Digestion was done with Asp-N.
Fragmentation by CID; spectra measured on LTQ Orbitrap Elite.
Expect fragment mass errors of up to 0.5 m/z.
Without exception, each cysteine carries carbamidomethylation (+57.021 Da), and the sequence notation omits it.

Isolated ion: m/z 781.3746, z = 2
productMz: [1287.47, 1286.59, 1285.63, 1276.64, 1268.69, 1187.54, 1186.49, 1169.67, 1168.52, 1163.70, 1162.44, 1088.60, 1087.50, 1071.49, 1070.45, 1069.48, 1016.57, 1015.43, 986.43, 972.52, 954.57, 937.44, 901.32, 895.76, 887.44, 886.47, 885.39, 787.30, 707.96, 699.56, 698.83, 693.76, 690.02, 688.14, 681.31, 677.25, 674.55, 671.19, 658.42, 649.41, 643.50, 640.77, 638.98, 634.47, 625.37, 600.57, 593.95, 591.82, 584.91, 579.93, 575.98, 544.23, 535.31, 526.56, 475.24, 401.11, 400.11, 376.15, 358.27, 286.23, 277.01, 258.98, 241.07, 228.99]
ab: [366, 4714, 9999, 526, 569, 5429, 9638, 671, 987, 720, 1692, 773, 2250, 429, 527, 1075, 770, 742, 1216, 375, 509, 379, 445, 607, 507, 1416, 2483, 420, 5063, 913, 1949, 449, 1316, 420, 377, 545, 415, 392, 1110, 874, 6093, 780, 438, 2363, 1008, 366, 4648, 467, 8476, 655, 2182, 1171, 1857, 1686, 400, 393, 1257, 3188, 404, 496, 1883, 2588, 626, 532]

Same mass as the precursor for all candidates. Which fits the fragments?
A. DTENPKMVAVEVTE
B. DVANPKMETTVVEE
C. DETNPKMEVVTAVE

Candidate B, DVANPKMETTVVEE. The matched b and y ions number 3 for A, 22 for B and 2 for C.

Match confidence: confident, 99%
What each peak is: 258.98 -> y(2)-H2O; 277.01 -> y(2); 286.23 -> b(3); 376.15 -> y(3); 400.11 -> b(4); 401.11 -> b(4) iso1; 475.24 -> y(4); 535.31 -> b(10)-H2O(2+); 544.23 -> b(10)(2+); 593.95 -> b(11)(2+); 625.37 -> b(6); 638.98 -> y(11)(2+); 643.50 -> b(12)(2+); 677.25 -> y(6); 707.96 -> b(13)(2+); 885.39 -> b(8); 886.47 -> b(8) iso1; 937.44 -> y(8); 986.43 -> b(9); 1069.48 -> b(10)-H2O; 1087.50 -> b(10); 1088.60 -> b(10) iso1; 1162.44 -> y(10); 1168.52 -> b(11)-H2O; 1169.67 -> b(11)-H2O iso1; 1186.49 -> b(11); 1187.54 -> b(11) iso1; 1268.69 -> b(12)-NH3; 1276.64 -> y(11); 1285.63 -> b(12); 1286.59 -> b(12) iso1